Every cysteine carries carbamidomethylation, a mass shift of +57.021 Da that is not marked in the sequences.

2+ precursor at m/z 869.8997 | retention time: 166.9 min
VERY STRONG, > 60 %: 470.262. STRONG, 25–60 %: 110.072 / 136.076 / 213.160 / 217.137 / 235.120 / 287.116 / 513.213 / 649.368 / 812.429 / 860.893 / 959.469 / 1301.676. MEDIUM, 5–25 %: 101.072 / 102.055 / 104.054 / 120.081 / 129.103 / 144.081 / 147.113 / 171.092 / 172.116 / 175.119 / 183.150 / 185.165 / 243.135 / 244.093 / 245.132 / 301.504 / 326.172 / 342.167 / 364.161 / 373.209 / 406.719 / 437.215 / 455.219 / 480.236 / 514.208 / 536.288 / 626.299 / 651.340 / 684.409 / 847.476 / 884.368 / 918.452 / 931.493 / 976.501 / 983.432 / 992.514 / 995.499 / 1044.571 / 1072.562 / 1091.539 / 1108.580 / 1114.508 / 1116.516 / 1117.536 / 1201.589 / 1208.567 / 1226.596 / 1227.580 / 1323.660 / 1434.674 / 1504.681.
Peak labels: 287.116 [y2+]; 513.213 [y4+]; 626.299 [y5+]; 1504.681 [y12+]; 235.120 [b2+]; 1226.596 [b10+]; 1208.567 [b10-H2O+]; 1434.674 [b12-H2O+]; 860.893 [precursor-H2O++]; 364.161 [int PEH]; 102.055 [imm. E]; 104.054 [imm. M]; 110.072 [imm. H]; 136.076 [imm. Y]
Top candidate: HPWDDISYVLPEHM
ID confidence: 75%
Lower-ranked matches: none of these [25%]

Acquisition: Recorded for this sample: organism: Gallus gallus; fraction: high-pH fraction 7. Protease used: trypsin. Instrument used: Q Exactive. Fragmentation used: HCD.